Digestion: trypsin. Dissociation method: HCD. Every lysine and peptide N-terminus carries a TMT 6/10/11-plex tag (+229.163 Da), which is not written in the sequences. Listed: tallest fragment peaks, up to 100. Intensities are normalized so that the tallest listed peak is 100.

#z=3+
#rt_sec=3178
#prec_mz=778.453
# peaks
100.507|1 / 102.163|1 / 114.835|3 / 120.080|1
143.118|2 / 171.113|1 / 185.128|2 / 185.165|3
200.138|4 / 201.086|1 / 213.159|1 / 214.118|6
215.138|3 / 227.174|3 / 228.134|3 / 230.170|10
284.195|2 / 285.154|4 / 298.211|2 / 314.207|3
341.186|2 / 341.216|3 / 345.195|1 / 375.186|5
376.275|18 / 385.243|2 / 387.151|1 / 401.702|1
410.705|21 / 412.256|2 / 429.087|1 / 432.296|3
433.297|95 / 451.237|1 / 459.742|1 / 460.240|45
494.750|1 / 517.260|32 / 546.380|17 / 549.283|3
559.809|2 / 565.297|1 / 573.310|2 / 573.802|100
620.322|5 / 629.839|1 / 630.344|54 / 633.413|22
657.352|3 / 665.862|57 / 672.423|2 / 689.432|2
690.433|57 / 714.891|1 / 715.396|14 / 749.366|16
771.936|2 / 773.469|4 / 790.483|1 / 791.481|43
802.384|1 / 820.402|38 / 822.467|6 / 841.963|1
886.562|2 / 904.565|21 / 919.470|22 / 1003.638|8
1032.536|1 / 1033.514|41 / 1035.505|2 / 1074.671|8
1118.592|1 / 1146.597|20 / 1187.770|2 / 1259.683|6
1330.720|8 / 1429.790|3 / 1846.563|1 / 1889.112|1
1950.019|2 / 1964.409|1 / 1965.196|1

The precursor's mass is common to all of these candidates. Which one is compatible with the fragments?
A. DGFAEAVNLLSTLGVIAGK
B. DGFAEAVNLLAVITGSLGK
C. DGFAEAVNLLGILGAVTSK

B, DGFAEAVNLLAVITGSLGK.

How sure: 0.90
Annotated peaks: y2+ 433.30, y5+ 690.43, y6+ 791.48, b8+ 1033.51, b6+ 820.40, y4+ 633.41, b7+ 919.47, y7+ 904.57, b9+ 1146.60, y1+ 376.28, y3+ 546.38, b5+ 749.37, cleaved tag 230.17, y9+ 1074.67, b11+ 1330.72, y8+ 1003.64, internal-VN 214.12, b10+ 1259.68, b4+ 620.32, internal-AVN 285.15, y6-H2O+ 773.47, internal-NL-CO 200.14, b3+ 549.28, internal-NL 228.13, internal-IT 215.14, internal-LL 227.17, internal-VIT 314.21, internal-NLL 341.22, b12+ 1429.79, internal-VI-CO 185.17, internal-NLLA 412.26, y5-H2O+ 672.42, internal-LA 185.13, internal-AV-CO 143.12, internal-LLA 298.21, internal-LAV 284.20, y7-H2O+ 886.56, internal-AVIT 385.24, internal-AV 171.11, internal-AE 201.09, internal-VI 213.16, b6-H2O+ 802.38, imm. F 120.08, b1+ 345.20